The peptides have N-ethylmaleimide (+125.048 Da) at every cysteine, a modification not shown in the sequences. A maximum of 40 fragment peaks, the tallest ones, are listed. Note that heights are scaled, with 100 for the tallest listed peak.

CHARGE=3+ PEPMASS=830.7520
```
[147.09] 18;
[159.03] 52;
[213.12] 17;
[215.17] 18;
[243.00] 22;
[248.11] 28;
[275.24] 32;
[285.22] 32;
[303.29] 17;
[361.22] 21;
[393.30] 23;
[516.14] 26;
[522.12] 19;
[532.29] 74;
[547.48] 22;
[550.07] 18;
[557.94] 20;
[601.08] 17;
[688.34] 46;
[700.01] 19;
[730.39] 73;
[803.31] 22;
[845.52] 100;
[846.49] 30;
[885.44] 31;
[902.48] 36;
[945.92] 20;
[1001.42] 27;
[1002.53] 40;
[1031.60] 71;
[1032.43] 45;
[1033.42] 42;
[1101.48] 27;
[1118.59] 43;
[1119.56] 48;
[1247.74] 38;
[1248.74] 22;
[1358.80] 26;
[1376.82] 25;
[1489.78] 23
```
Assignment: [Acetyl]-LFNDSSPVVLEESWDALNAITK
Conf.: likely
Peak annotations: y1+ at 147.09; y2+ at 248.11; y3+ at 361.22; y8+ at 845.52; y9+ at 1031.60; y10+ at 1118.59; y11+ at 1247.74; y12+ at 1376.82; y13+ at 1489.78; b2+ at 303.29; b4+ at 532.29; b7+ at 803.31; b8+ at 902.48; b9+ at 1001.42; b10++ at 557.94; b2-H2O+ at 285.22; b6-H2O+ at 688.34; b8-NH3+ at 885.44; a2+ at 275.24; y7+ or b13++ at 730.39; imm W at 159.03; y8+ isotope at 846.49; y9+ isotope at 1032.43; y11+ isotope at 1248.74

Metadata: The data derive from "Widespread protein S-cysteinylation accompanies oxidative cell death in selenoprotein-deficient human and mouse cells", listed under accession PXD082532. The study's record names Homo sapiens and Mus musculus. Sample details: extract: in-gel tryptic digest. The digesting enzyme was trypsin. Mass spectrometer Orbitrap Fusion Lumos, fragmentation HCD. Fragment masses are of low resolution, good to about 0.5 m/z.